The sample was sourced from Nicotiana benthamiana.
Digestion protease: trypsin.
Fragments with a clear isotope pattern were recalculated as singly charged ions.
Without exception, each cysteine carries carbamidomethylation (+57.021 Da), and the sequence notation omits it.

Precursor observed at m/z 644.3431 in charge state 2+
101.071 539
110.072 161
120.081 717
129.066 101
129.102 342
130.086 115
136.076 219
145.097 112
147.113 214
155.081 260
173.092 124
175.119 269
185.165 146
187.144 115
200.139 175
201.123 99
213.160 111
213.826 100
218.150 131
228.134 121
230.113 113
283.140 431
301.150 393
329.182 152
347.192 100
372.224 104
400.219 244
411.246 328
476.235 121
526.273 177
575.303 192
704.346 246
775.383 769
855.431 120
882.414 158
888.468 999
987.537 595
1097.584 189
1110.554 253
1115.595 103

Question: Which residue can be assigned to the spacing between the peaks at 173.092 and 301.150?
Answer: Difference 128.058, in line with glutamine (Q) (residue mass 128.059).

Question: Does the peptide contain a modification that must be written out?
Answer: No, nothing to report.

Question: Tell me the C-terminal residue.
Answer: Lysine, symbol K.

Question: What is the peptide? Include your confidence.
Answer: ATQVLAEVEEAK (near certain, 99%)

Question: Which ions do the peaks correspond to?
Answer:
imm. Q: 101.071
y1-H2O: 129.102
y1-NH3: 130.086
a2: 145.097
y1: 147.113
b2-H2O: 155.081
b2: 173.092
int VL-CO: 185.165
y2-H2O: 200.139
y2-NH3: 201.123
int VL: 213.160
y2: 218.150
int QV: 228.134
int TQ: 230.113
b3-H2O: 283.140
b3: 301.150
y3-H2O: 329.182
y3: 347.192
a4: 372.224
b4: 400.219
y4: 476.235
y5: 575.303
y6: 704.346
y7: 775.383
y8: 888.468
y9: 987.537
y10-H2O: 1097.584
y10: 1115.595

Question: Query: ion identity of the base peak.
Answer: Peak at m/z 888.468, assigned y8: the last 8 residues (LAEVEEAK), charge 1+.

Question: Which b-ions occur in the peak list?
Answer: b2, b3 and b4.

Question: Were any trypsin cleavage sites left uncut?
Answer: None.